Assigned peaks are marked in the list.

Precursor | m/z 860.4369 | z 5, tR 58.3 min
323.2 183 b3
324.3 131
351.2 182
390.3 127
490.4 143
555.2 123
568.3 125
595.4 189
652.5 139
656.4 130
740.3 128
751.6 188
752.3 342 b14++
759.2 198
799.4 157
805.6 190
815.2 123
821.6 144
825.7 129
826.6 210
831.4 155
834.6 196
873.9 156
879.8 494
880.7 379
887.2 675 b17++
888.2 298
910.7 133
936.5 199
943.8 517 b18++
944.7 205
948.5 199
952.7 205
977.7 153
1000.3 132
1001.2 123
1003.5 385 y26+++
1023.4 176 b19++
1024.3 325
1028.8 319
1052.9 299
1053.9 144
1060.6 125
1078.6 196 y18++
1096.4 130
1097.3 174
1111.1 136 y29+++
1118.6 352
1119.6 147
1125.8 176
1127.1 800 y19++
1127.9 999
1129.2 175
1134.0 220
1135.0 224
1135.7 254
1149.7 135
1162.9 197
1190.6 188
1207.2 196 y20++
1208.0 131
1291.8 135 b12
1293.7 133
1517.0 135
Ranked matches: {"KPPDADGC[Propionamide]LHADPDLGVLC[Carbamidomethyl]PTGC[Carbamidomethyl]QLQDTLVKQERPVRK": "unlikely"}
Measured neutral mass: 4297.148 Da

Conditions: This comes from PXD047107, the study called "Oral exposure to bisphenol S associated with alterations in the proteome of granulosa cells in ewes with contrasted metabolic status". The origin of the sample is Ovis aries. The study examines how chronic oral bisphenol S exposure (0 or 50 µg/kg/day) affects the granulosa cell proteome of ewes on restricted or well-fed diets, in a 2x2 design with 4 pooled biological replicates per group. Recorded for this sample: strain: Ile-de-France; material: granulosa cells from preovulatory follicles; fraction: gel band 2. Enzyme: trypsin. Instrument for these spectra: LTQ Orbitrap Velos. Fragment masses are of low resolution, good to about 0.5 m/z.